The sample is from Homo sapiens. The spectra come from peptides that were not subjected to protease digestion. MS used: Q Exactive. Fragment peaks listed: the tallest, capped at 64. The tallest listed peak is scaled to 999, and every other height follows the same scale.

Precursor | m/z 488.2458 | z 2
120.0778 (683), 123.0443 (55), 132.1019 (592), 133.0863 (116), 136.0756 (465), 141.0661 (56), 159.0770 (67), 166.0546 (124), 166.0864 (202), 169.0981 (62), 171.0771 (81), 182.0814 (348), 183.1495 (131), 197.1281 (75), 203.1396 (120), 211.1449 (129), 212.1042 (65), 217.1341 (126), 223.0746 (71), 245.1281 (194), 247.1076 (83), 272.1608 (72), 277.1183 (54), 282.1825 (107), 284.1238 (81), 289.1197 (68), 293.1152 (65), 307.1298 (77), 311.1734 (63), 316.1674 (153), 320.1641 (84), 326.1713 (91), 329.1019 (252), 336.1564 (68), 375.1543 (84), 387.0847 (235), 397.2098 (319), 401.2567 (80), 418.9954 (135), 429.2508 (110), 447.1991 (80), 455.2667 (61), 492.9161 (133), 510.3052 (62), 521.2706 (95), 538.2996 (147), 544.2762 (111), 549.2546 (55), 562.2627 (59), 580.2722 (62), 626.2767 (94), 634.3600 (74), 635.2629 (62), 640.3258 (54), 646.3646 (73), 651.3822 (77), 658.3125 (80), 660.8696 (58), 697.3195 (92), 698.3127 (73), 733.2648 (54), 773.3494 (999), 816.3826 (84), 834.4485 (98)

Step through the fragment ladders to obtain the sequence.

Taking the precursor at m/z 488.2458 with its charge of 2+, we get a neutral mass of 974.477 Da.

b ladder from the N-terminus, baseline proton = 1.007:
b2 245.1281: +244.1208 = a mass that would fit F + P, or L/I + M
b3 316.1674: +71.0393 = A
b4 429.2508: +113.0834 = L/I
b5 544.2762: +115.0254 = D
b? 658.3125: +114.0363 = maybe N, or G + G
b? 773.3494: +115.0369 = D
Beyond the last b ion, up to the whole peptide (MH+, less water): 184.12 = a mass that would fit A + L/I

Reading, N- to C-terminus: <gap 244.1208>ALD<gap 114.0363>D<gap 184.12> (unresolved stretches are given as masses). I and L are not distinguished.

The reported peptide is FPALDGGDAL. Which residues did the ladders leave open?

244.1208 Da is FP, whose residues add up to 244.121.
114.0363 Da is GG, whose residues add up to 114.043.
184.12 Da is AL, whose residues add up to 184.121.
The peptide's calculated mass is 974.471 Da.

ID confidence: 99%
Fragment ions:
132.1019,y1
203.1396,y2
217.1341,a2
245.1281,b2
282.1825,internal PAL
316.1674,b3
397.2098,internal PALD
401.2567,a4
429.2508,b4
544.2762,b5
658.3125,b7
773.3494,b8